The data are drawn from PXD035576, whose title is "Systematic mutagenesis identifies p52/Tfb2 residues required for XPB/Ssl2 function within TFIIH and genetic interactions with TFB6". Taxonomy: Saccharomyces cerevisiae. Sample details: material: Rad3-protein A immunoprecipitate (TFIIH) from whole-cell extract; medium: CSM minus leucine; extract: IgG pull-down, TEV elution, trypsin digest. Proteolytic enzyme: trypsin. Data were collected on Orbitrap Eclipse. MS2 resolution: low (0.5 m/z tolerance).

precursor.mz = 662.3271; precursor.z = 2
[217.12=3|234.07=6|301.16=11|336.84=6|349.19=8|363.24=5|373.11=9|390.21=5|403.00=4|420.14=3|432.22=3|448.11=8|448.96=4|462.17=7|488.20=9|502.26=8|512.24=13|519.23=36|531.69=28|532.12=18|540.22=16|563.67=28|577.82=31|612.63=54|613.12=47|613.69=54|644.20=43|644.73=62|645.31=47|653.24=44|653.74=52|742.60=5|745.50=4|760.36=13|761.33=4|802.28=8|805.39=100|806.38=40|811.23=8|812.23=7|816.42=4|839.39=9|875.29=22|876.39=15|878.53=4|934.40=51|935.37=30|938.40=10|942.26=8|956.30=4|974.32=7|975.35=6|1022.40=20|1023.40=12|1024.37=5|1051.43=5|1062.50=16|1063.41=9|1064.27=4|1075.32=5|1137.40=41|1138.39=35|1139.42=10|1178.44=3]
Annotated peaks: 432.22: y3+; 805.39: y6+; 934.40: y7+; 1062.50: y8+; 531.69: y8++; 390.21: b3+; 519.23: b4+; 745.50: b6+; 373.11: b3-NH3+; 502.26: b4-NH3+; 875.29: b7-NH3+; 234.07: a2+; 653.74: p-H2O++; 806.38: y6+ iso1; 876.39: b7-NH3+ iso1; 935.37: y7+ iso1; 1063.41: y8+ iso1
Candidate peptides:
* NFKEPEFWAR [0.95]
Elemental formula: C63H86N16O16
Precursor mass error: -0.8 ppm
Organism: Saccharomyces cerevisiae
Measured neutral mass: 1322.640 Da